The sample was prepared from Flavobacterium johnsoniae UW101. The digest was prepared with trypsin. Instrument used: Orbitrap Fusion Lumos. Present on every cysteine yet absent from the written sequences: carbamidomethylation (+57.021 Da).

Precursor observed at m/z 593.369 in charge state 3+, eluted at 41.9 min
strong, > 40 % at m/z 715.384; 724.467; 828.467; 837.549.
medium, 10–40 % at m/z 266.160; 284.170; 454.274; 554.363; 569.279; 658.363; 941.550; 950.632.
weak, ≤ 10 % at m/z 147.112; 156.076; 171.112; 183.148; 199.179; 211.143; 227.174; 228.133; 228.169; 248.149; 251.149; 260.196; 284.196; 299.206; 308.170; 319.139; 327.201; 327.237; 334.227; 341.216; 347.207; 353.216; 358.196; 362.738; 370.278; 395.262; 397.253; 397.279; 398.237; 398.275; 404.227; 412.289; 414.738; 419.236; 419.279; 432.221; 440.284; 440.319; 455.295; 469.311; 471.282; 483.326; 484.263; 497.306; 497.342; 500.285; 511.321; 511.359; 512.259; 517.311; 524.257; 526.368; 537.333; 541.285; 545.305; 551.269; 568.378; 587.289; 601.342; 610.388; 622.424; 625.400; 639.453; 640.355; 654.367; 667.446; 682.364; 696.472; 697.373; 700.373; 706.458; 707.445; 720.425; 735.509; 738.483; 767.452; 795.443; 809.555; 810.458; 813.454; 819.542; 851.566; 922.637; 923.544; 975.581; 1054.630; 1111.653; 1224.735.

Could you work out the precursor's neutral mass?
From (m/z − 1.00728) × 3 we get 1777.085 Da.

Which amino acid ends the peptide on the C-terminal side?
That is lysine (K).

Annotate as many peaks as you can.
147.11	y1 +K
284.17	y2 +H
397.25	y3 +I
454.27	y4 +G
601.34	y5 +F
658.36	y6 +G
715.38	y7 +G
358.20	y7++
828.47	y8 +L
414.74	y8++
941.55	y9 +L
471.28	y9++
1054.63	y10 +I
1111.65	y11 +G
1224.74	y12 +L
228.17	b2 +KV
327.24	b3 +V
398.28	b4 +A
455.30	b5 +G
554.36	b6 +V
667.45	b7 +L
334.23	b7++
724.47	b8 +G
362.74	b8++
837.55	b9 +I
419.28	b9++
950.63	b10 +L
266.16	y2-H2O
767.45	y16-NH3++
211.14	b2-NH3
537.33	b6-NH3
706.46	b8-H2O
707.45	b8-NH3
819.54	b9-H2O
370.28	a4
526.37	a6
639.45	a7
696.47	a8
809.56	a9
922.64	a10
171.11	int VA
199.18	int IL-CO
227.17	int IL
228.13	int VAG
251.15	int IH
284.20	int LGI
308.17	int GIH
319.14	int GGFG
327.20	int VVAG
341.22	int AGVL
397.28	int LGIL

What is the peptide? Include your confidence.
KVVAGVLGILLGGFGIHK
Assignment confidence: 0.99
Could also be: none

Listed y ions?
y1, y2, y3, y4, y5, y6, y7, y8, y9, y10, y11 and y12.

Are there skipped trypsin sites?
Yes; the enzyme missed 1, after K1.

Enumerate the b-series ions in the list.
b2, b3, b4, b5, b6, b7, b8, b9 and b10.

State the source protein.
TM2 domain containing protein+B7201 (Fjoh_0837, A5FLQ5), residues 21 to 38.